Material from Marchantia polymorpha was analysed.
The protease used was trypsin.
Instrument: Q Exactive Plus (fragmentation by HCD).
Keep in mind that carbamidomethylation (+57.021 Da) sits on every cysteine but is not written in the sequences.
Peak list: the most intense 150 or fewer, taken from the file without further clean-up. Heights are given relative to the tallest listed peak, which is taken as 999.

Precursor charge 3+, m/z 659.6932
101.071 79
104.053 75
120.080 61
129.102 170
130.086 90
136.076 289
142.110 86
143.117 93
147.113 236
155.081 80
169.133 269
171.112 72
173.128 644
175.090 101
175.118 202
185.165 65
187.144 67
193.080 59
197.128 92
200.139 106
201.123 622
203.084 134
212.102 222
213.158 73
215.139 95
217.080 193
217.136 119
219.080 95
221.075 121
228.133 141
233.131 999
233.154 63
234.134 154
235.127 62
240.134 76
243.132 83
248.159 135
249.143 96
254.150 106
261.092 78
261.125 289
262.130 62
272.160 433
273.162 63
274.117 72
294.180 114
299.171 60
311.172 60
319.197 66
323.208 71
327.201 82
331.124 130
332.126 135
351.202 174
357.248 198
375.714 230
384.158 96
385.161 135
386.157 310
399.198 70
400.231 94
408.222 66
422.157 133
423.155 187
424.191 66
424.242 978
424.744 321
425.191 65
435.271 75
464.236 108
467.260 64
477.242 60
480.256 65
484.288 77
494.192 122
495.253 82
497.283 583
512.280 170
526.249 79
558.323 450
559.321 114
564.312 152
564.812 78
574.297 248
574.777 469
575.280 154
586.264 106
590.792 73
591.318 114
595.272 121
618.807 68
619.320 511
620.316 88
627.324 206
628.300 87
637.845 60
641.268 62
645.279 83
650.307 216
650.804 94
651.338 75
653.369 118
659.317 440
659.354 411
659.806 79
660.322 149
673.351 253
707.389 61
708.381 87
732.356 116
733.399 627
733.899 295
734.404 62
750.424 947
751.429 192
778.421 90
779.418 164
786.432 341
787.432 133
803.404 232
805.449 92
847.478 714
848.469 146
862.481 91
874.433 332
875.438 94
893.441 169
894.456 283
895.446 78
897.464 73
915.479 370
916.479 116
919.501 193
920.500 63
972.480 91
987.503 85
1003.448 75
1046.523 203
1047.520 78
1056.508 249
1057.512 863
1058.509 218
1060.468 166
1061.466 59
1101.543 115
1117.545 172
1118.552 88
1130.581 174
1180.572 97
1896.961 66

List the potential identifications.
* VGIGGQPPVGGPNPPGVPPGAR: 0.99

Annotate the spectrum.
m/z 101.071: immonium Q
m/z 129.102: a2+
m/z 175.118: y1+
m/z 212.102: int. GGP
m/z 228.133: int. GIG
m/z 249.143: y5++
m/z 254.150: int. PVG
m/z 294.180: int. PPV
m/z 311.172: int. PVGG
m/z 327.201: b4+
m/z 351.202: int. PPVG
m/z 375.714: y8++
m/z 400.231: y4+
m/z 408.222: int. PPVGG
m/z 424.242: y9++
m/z 424.744: y9++ M+1
m/z 480.256: y5-NH3+
m/z 484.288: a6+
m/z 495.253: b6-NH3+
m/z 497.283: y5+
m/z 512.280: b6+
m/z 591.318: b7-H2O+
m/z 653.369: y7+
m/z 733.399: y16++
m/z 733.899: y16++ M+1
m/z 734.404: y16++ M+2
m/z 750.424: y8+
m/z 751.429: y8+ M+1
m/z 805.449: b9+
m/z 847.478: y9+
m/z 862.481: b10+
m/z 919.501: b11+
m/z 920.500: b11+ M+1
m/z 1130.581: b13+
Probably mixed in: SENLAAMEDPLK [z=2] - y1+ 147.113, b2+ 217.080, b3+ 331.124, y3+ 357.248, y6+ 732.356, y8+ 874.433